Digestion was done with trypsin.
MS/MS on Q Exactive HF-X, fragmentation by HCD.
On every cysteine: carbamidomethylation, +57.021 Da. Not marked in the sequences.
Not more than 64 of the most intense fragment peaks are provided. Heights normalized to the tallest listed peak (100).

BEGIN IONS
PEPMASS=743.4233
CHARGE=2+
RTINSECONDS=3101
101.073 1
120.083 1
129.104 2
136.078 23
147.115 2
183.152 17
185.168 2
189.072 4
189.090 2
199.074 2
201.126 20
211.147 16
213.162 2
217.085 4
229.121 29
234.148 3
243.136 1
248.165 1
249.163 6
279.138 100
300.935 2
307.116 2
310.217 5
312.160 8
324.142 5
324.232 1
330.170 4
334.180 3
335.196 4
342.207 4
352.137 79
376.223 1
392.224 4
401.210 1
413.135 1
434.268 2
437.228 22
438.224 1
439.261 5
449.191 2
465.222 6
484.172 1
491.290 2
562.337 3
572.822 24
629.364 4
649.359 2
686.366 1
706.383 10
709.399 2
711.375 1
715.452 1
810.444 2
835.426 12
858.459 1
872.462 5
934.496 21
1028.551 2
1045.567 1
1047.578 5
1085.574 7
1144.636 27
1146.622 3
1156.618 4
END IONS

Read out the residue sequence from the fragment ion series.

With m/z 743.4233 and charge 2+, the precursor has a neutral mass of 1484.832 Da.

For the y series, read from the C-terminus and start from water plus a proton (19.018):
y1 147.115: +128.097 = K
y2 248.165: +101.050 = T
y3 335.196: +87.031 = S
y4 434.268: +99.072 = V
y6 649.359: +215.091 = tentatively N + T, or Q + S, order unknown
y7 706.383: +57.024 = G
y8 835.426: +129.043 = E
y9 934.496: +99.070 = V
y10 1047.578: +113.082 = L/I
y11 1144.636: +97.058 = P
Final y -> MH+: 341.20 = a gap, not read here

b ions read from the N-terminal end; the starting point is a proton (1.007):
b2 229.121: +228.114 = tentatively D + L/I, or E + V, order unknown
b3 342.207: +113.086 = L/I
b4 439.261: +97.054 = P

Combined: <gap 228.114>LPLVEG<gap 215.091>VSTK. These steps give only the mass of each gap. L = Leu or Ile.

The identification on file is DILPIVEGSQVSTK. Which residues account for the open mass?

228.114 = DI (calculated 228.111)
215.091 = SQ (calculated 215.091)
Whole peptide: calculated 1484.809 Da, measured 1484.832.

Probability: 0.99
Peak annotations: 147.115 is y_1 +K, 248.165 is y_2 +T, 335.196 is y_3 +S, 434.268 is y_4 +V, 649.359 is y_6 +SQ, 706.383 is y_7 +G, 835.426 is y_8 +E, 934.496 is y_9 +V, 1047.578 is y_10 +I, 1144.636 is y_11 +P, 572.822 is y_11²⁺, 629.364 is y_12²⁺ +L, 229.121 is b_2 +DI, 342.207 is b_3 +L, 439.261 is b_4 +P, 129.104 is y_1-H2O, 201.126 is a_2, 310.217 is PIV internal, 324.232 is ILP internal, 101.073 is imm Q